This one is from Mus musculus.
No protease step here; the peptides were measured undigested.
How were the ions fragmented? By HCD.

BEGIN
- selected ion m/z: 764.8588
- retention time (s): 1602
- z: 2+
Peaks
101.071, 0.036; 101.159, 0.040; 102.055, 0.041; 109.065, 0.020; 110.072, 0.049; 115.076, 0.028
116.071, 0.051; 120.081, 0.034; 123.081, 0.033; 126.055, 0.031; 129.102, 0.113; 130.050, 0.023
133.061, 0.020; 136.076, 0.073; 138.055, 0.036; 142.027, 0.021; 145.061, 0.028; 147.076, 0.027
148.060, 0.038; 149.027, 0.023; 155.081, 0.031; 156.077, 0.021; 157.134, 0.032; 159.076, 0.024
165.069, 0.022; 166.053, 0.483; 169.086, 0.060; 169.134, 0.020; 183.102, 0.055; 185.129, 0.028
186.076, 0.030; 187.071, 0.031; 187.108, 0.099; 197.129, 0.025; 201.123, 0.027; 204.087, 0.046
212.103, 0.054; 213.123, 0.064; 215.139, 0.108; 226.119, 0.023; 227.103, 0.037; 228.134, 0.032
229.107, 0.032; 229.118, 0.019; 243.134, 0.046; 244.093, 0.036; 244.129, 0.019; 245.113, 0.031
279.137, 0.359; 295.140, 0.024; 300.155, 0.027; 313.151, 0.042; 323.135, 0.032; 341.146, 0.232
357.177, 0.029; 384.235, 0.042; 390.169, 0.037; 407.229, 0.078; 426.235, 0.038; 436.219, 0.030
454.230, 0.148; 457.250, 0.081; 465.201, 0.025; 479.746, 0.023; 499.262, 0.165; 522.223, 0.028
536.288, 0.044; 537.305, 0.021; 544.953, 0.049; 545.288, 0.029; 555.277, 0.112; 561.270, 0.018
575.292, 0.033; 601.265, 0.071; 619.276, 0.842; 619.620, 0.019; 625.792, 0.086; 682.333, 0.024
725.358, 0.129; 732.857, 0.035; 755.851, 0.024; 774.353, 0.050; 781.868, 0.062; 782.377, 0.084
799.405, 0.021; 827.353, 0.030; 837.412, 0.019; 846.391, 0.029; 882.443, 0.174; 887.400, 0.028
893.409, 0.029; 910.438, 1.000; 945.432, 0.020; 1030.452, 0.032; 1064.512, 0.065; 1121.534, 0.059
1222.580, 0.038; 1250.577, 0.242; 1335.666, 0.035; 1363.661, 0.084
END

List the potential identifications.
1. LNRDPEGQPGGELM(+15.99): 0.99

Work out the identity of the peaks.
- b8+, 910.438
- y6+, 619.276
- y1+, 166.053
- y2+, 279.137
- b12+, 1250.577
- int. PGGE, 341.146
- a8+, 882.443
- b4+, 499.262
- int. PGGEL, 454.230
- b6+, 725.358
- y6-CH4SO+, 555.277
- y2-CH4SO+, 215.139
- b12++, 625.792
- b13+, 1363.661
- b7+, 782.377
- y6-H2O+, 601.265
- b10+, 1064.512
- b11+, 1121.534
- int. PGG, 212.103
- int. EL, 243.134
- b3+, 384.235
- Imm-E, 102.055
- a12+, 1222.580
- int. PE, 227.103
- y3-H2O+, 390.169
- Imm-Q, 101.071
- int. GGE, 244.093
- precursor-CH4SO++, 732.857
- a13+, 1335.666
- b2+, 228.134
- y10+, 1030.452
- int. PG, 155.081
- int. EG, 187.071
- int. GGEL, 357.177
- b8-NH3+, 893.409
- y5+, 522.223
- int. GEL, 300.155
- y4+, 465.201
- int. EG-CO, 159.076
- b13++, 682.333
- precursor-H2O++, 755.851
- int. QP, 226.119
- b11++, 561.270

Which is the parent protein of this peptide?
Cathepsin D (Ctsd, P18242), residues 231 to 244 (other genes whose proteins hold it: 1).

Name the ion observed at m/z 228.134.
m/z 228.134 represents b2+, namely the first 2 residues (LN), charge 1+.

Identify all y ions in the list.
y1, y2, y4, y5, y6 and y10.